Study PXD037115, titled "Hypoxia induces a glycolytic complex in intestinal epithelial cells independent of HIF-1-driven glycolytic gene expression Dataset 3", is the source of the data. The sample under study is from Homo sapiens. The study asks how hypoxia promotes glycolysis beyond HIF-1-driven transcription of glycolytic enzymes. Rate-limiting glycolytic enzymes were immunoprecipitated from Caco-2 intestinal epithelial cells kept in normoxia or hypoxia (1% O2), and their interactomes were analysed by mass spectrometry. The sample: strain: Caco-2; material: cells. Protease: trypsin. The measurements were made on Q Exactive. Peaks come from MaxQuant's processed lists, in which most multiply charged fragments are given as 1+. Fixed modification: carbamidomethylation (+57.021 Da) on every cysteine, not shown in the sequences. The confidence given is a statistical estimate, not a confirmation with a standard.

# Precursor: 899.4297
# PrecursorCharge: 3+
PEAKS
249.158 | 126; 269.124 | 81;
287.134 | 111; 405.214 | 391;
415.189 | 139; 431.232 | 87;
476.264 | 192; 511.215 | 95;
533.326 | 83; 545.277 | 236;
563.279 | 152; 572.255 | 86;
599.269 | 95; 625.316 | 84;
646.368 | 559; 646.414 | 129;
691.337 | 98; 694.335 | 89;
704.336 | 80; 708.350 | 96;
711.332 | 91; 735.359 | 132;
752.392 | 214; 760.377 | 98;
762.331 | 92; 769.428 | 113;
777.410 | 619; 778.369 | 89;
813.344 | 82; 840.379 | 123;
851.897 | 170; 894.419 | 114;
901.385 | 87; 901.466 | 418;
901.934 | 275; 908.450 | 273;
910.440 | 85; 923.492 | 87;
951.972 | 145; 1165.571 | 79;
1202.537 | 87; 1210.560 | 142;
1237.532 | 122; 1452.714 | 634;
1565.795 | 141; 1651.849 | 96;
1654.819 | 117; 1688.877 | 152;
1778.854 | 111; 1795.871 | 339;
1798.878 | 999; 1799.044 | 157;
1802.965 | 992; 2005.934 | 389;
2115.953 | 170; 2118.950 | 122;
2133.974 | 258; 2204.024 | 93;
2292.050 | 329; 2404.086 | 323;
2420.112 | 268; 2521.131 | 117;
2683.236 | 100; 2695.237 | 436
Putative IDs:
1) YLQSAQSQIHNTCWAMMGLMAVR | fairly high
PTMs: only the fixed ones
Chemical formula: C115H182N34O33S4
Calculated mass: 2695.2491 Da
Explained intensity: 36%
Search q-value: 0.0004
Residues whose order the peaks leave open: Y1-L2, S4-A5, Q8-C13, W14-A15, G18-L19, M20-R23
Peak annotations: 476.264 (y4); 646.368 (y6); 777.410 (y7); 908.450 (y8); 1165.571 (y10); 2005.934 (y17); 2133.974 (y18); 2292.050 (y20); 2420.112 (y21); 1210.560 (y21(2+)); 405.214 (b3); 563.279 (b5); 691.337 (b6); 778.369 (b7); 762.331 (y13-17(2+)); 2115.953 (y18-18); 545.277 (b5-18); 249.158 (a2); 269.124 (internal-QSA-18); 287.134 (internal-QSA)